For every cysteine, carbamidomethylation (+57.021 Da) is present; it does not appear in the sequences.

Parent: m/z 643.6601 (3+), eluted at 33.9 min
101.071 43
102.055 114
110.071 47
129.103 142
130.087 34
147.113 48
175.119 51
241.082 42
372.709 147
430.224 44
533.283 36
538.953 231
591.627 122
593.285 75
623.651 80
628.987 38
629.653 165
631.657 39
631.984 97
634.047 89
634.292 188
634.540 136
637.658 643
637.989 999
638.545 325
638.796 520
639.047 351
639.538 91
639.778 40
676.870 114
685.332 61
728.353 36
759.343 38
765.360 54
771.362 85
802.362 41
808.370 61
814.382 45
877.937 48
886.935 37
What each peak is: immonium Q = 101.07, immonium E = 102.06, y1 = 175.12, y7(2+) = 372.71, y8(2+) = 430.22, y15(3+) = 538.95, b11(2+) = 593.29, precursor-H2O(3+) = 637.66, precursor-NH3(3+) = 637.99, b17(2+) = 877.94
Interpretation: AQDTREAAARDAREAAAR
Probability correct: 0.60

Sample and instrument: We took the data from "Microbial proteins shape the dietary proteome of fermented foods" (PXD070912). Experimental condition: material: tempeh; extract: SDS lysate, S-Trap tryptic peptides. The sample was digested using trypsin. Instrument used: Orbitrap Exploris 480. Fragmentation used: HCD.